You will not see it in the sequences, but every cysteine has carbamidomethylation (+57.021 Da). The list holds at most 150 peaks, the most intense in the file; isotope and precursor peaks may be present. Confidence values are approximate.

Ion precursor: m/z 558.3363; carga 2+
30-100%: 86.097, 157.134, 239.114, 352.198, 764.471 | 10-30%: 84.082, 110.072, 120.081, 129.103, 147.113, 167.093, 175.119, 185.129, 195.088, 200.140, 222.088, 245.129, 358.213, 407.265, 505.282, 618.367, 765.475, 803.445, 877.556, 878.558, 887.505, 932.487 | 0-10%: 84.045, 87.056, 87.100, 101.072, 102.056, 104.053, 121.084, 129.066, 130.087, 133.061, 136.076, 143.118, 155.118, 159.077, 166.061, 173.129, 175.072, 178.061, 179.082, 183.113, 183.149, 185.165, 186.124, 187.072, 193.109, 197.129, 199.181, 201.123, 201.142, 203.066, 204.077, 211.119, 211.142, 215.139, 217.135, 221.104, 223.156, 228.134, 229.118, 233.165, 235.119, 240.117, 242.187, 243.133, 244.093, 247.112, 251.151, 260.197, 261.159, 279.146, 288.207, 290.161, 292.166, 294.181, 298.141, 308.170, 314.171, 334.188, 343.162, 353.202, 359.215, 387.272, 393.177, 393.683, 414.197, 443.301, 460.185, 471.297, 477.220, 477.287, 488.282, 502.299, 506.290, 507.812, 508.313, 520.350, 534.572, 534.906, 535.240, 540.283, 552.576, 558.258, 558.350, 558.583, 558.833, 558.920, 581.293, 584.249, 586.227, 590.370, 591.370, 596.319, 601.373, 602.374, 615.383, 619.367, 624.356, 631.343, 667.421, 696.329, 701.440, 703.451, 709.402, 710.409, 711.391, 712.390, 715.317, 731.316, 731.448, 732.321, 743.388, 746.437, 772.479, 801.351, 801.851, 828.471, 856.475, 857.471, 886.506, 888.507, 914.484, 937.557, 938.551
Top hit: THLPFLFLK (prob. 0.99)
PTMs: none | Chemical formula: C57H86N12O11 | Error: +3.7 ppm | Cleavages seen: 8 of 8 | Protein's organism: Photorhabdus laumondii | Neutral mass: 1114.658 Da | Order taken from the database: none
Ions assigned: 84.082 is Imm-K-NH3, 86.097 is Imm-L/I, 87.100 is Imm-L/I isotope, 110.072 is Imm-H, 120.081 is Imm-F, 121.084 is Imm-F isotope, 129.103 is y1-H2O, 130.087 is y1-NH3, 147.113 is y1, 183.149 is internal-LP-CO, 211.119 is a2, 211.142 is internal-LP, 217.135 is internal-PF-CO, 221.104 is b2-H2O, 223.156 is internal-HL-CO, 233.165 is internal-FL-CO, 239.114 is b2, 240.117 is b2 isotope, 242.187 is y2-H2O, 245.129 is internal-PF, 251.151 is internal-HL, 260.197 is y2, 261.159 is internal-FL, 334.188 is b3-H2O, 352.198 is b3, 353.202 is b3 isotope, 358.213 is internal-LPF, 359.215 is internal-LPF isotope, 407.265 is y3, 471.297 is internal-LPFL, 505.282 is internal-PFLF, 506.290 is internal-PFLF isotope, 507.812 is y8(2+), 508.313 is y8(2+) isotope, 520.350 is y4, 596.319 is b5, 618.367 is internal-PFLFL, 619.367 is internal-PFLFL isotope, 667.421 is y5, 709.402 is b6, 710.409 is b6 isotope, 764.471 is y6, 765.475 is y6 isotope, 828.471 is a7, 856.475 is b7, 857.471 is b7 isotope, 877.556 is y7, 878.558 is y7 isotope
Looks chimeric with: ALEGMLDVLR [z=2] - 175.119 is y1, 185.129 is b2, 288.207 is y2, 314.171 is b3, 387.272 is y3, 502.299 is y4, 615.383 is y5, 803.445 is y7, 932.487 is y8

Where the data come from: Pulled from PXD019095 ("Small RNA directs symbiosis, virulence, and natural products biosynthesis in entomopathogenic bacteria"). organism=Photorhabdus laumondii. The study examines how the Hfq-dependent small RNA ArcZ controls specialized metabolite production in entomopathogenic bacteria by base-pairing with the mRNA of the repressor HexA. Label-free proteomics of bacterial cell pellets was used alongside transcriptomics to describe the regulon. Proteolytic enzyme: trypsin. MS instrument: Q Exactive.